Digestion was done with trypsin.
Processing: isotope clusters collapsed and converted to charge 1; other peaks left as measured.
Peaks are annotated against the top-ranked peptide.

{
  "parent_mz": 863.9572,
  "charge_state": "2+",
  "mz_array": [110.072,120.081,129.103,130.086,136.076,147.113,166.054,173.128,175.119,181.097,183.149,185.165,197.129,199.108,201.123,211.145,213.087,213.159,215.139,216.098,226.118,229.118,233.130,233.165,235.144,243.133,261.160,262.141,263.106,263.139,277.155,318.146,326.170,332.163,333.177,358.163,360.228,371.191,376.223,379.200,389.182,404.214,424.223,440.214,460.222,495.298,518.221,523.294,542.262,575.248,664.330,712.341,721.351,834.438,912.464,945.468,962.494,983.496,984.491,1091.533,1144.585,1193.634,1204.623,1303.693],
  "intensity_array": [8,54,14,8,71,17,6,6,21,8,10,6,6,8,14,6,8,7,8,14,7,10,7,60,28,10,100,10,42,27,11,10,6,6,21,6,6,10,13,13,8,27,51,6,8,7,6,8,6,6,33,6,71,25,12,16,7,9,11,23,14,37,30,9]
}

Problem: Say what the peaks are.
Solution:
147.113: y1 +K
262.141: y2 +D
333.177: y3 +A
404.214: y4 +A
664.330: y6 +PY
721.351: y7 +G
834.438: y8 +L
962.494: y9 +Q
1091.533: y10 +E
1204.623: y11 +L
1303.693: y12 +V
261.160: b2 +FL
424.223: b3 +Y
523.294: b4 +V
129.103: y1-H2O
130.086: y1-NH3
945.468: y9-NH3
233.165: a2
495.298: a4
185.165: VL-CO internal
213.159: VL internal
215.139: LE-CO internal
235.144: YV-CO internal
243.133: LE internal
263.139: YV internal
277.155: LY internal
318.146: GPY internal
332.163: PYA internal
371.191: LEQ internal
376.223: LYV internal
389.182: GPYA internal
518.221: PYAAD internal
120.081: Imm-F
136.076: Imm-Y

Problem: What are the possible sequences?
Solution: FLYVLEQLGPYAADK (confidence 99%)

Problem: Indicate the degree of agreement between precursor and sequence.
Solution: We calculate m/z 863.9562, so the error is +1.2 ppm.

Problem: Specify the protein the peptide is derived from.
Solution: ribonuclease III (LOC118280888, A0A9R0F1D7, Spodoptera frugiperda), residues 398 to 412 (not unique: other genes encoding it, 2).

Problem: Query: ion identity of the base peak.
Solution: Peak at m/z 261.160, assigned b2: the first 2 residues (FL), charge 1+.